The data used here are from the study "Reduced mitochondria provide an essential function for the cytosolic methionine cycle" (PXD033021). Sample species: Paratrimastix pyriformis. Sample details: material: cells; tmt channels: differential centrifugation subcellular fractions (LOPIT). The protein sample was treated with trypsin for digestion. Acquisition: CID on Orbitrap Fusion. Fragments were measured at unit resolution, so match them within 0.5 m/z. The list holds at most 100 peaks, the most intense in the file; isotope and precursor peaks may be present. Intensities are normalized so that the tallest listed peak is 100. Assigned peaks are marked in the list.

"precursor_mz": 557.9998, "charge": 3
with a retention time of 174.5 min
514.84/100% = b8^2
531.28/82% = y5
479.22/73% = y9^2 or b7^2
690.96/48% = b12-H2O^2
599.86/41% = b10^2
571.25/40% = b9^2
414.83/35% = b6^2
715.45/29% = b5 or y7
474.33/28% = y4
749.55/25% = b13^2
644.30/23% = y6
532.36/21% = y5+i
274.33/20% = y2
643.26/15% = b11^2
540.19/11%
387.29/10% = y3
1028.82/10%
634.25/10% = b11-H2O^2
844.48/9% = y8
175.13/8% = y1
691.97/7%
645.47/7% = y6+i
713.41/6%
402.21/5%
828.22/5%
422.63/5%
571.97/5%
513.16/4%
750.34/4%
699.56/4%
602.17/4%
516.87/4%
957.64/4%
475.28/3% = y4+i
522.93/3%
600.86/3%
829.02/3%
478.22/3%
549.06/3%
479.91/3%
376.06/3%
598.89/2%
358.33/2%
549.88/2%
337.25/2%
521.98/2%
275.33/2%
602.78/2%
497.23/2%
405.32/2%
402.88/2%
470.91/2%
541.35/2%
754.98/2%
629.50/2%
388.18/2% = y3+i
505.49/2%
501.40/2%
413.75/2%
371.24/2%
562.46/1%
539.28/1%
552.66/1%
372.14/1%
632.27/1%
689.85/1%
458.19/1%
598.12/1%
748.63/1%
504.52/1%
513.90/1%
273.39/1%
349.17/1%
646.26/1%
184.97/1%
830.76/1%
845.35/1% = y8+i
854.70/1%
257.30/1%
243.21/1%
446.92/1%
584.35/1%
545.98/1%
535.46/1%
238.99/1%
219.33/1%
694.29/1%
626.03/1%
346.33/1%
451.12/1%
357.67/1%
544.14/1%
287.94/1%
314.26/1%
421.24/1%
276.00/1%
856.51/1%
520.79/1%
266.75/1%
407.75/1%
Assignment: (tmt)-AAETLLEAIGSLVR
Certainty: 99%
Mods: a TMT 6/10/11-plex tag on the N-terminus
Elemental formula: C71[13C]4H131N18[15N]O23
Calculated mass: 1670.9770 Da
Error: +0.4 ppm
Matched intensity: 78%
Cleavages seen: 7 of 13
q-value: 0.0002
Source protein: Sister chromatid cohesion protein PDS5 B-B (PAPYR_274, A0ABQ8UVB2)
Location: 785-798